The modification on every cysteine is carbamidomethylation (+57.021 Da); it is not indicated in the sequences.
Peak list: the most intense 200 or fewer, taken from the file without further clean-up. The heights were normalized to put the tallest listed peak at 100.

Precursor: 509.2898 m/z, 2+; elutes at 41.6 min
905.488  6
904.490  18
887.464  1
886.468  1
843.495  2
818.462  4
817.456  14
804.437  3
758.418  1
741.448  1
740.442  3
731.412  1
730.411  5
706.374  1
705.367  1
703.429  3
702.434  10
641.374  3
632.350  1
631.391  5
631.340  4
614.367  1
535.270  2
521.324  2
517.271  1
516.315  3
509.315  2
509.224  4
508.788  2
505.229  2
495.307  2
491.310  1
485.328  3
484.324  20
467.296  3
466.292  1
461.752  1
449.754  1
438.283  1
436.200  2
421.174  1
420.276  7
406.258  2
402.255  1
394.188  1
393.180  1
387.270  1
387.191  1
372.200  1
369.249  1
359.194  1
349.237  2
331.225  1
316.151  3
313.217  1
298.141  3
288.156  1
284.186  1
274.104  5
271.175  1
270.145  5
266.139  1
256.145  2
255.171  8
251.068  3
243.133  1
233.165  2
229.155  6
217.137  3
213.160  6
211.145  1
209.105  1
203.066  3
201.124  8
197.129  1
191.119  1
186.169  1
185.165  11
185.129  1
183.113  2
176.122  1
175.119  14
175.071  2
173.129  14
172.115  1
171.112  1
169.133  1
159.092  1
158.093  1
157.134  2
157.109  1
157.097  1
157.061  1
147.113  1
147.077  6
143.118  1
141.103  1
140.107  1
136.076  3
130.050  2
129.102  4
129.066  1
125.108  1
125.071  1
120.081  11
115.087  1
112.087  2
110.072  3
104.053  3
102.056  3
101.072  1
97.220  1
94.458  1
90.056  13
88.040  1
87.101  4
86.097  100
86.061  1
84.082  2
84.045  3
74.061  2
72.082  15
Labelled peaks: 175.12 y1 +R, 387.27 y3 +VL, 484.32 y4 +P, 631.39 y5 +F, 702.43 y6 +A, 817.46 y7 +D, 904.49 y8 +S, 201.12 b2 +IS, 316.15 b3 +D, 387.19 b4 +A, 157.11 y1-H2O, 158.09 y1-NH3, 271.18 y2-NH3, 467.30 y4-NH3, 614.37 y5-NH3, 887.46 y8-NH3, 183.11 b2-H2O, 298.14 b3-H2O, 173.13 a2, 288.16 a3, 359.19 a4, 169.13 internal PV-CO, 175.07 internal SD-CO, 185.17 internal VL-CO, 197.13 internal PV, 203.07 internal SD, 213.16 internal VL, 274.10 internal SDA, 421.17 internal SDAF, 72.08 V immonium, 86.10 L/I immonium, 88.04 D immonium, 112.09 R-NH3 immonium, 120.08 F immonium, 87.10 L/I immonium M+1, 176.12 y1 M+1, 186.17 internal VL-CO M+1, 485.33 y4 M+1, 818.46 y7 M+1, 905.49 y8 M+1
Potential peptides:
- ISDAFPVLR: 99%
Modified residues: none
Molecular formula: C47H76N12O13
Calculated mass: 1016.5655 Da
Precursor mass error: -0.4 ppm
Bonds covered: 7 of 8
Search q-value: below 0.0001
Precursor neutral mass: 1016.565 Da
Residues whose order the peaks leave open: V7-L8

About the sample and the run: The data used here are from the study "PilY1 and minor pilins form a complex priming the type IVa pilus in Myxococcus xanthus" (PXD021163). The sample is from Myxococcus xanthus DK 1622. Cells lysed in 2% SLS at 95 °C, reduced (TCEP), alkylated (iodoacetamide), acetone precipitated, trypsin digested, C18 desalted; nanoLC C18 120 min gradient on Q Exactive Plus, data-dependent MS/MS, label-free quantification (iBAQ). The sample: strain: DK1622 derivative. Protease for the digest: trypsin.